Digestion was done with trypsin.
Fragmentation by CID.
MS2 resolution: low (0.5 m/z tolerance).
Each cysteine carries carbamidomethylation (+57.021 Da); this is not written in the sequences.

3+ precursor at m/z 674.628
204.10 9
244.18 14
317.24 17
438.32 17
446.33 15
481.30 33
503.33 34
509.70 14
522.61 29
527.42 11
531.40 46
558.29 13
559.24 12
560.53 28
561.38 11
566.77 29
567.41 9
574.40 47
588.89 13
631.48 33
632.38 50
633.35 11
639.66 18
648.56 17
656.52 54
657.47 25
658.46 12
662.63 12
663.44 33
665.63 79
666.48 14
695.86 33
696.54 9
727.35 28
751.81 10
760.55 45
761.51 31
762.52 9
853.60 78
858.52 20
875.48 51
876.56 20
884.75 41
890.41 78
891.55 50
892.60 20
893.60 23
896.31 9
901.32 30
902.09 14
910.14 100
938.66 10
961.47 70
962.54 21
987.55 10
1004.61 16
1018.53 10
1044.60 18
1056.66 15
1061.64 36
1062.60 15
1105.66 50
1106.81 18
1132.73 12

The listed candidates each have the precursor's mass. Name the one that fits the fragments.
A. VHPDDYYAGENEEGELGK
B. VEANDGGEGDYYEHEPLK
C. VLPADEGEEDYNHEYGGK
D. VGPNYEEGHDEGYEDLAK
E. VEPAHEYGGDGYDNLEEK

Option A: VHPDDYYAGENEEGELGK.

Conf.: near certain
Matched peaks:
m/z 204.10: y(2)
m/z 317.24: y(3)
m/z 438.32: y(8)^2
m/z 446.33: y(4)
m/z 481.30: b(8)^2
m/z 503.33: y(5)
m/z 509.70: b(9)^2
m/z 531.40: y(10)^2
m/z 566.77: y(11)^2
m/z 574.40: b(10)^2
m/z 631.48: b(11)^2
m/z 632.38: y(6)
m/z 633.35: y(6) M+1
m/z 648.56: y(12)^2
m/z 695.86: b(12)^2
m/z 727.35: b(6)
m/z 760.55: b(13)^2
m/z 853.60: b(15)^2
m/z 875.48: y(8)
m/z 876.56: y(8) M+1
m/z 890.41: b(7)
m/z 891.55: b(7) M+1
m/z 893.60: y(16)^2
m/z 910.14: b(16)^2
m/z 938.66: b(17)^2
m/z 961.47: b(8)
m/z 962.54: b(8) M+1
m/z 1004.61: y(9)
m/z 1018.53: b(9)
m/z 1061.64: y(10)
m/z 1062.60: y(10) M+1